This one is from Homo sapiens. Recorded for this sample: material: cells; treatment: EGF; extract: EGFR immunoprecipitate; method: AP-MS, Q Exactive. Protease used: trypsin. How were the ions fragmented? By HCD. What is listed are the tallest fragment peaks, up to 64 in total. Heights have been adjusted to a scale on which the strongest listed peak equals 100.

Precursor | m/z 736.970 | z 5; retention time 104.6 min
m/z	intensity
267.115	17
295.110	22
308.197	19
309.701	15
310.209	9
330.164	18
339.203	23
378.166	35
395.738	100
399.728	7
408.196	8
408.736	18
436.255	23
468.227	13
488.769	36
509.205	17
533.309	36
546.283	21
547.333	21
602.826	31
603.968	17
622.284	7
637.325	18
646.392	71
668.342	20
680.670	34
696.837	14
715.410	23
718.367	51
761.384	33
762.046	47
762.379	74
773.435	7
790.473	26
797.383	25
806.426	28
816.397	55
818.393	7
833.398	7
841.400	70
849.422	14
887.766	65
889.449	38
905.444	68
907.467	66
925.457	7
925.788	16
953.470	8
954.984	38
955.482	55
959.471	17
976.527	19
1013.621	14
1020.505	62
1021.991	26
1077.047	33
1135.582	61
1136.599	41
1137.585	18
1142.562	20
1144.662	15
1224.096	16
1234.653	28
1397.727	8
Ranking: {"LPQPPIC(+57.02)TIDVYMIMVKC(+57.02)WMIDADSRPKFR": "likely", "PLQPPIC(+57.02)TIDVYMIMVKC(+57.02)WMIDADSRPKFR": "unlikely"}
These differ by one swap of neighbours.
Peak identities (best match):
395.738: y6^2+
762.379: y18^3+ iso1
646.392: b6
841.400: y13^2+
905.444: y14^2+
907.467: b8
887.766: y21^3+
1020.505: y16^2+
1135.582: b10
955.482: y15^2+ iso1
816.397: y19^3+
718.367: y17^3+
762.046: y18^3+
889.449: b8-18
954.984: y15^2+
533.309: b5
488.769: y8^2+
378.166: DVY internal
680.670: y16^3+
761.384: y12^2+
1077.047: y17^2+
602.826: y10^2+
806.426: b7
1234.653: b11
790.473: y6
436.255: b4
339.203: b3
295.110: YM internal
547.333: y4
546.283: y9^2+
668.342: y11^2+
1142.562: y18^2+
308.197: PPI internal
976.527: y8
330.164: TID internal
603.968: y14^3+
509.205: DVYM internal
267.115: YM-28 internal
1224.096: y19^2+
925.788: y22^3+ iso1
849.422: y20^3+
468.227: PPIC(+57.02) internal
1397.727: b12
408.196: YMI internal
925.457: y22^3+
773.435: y6-17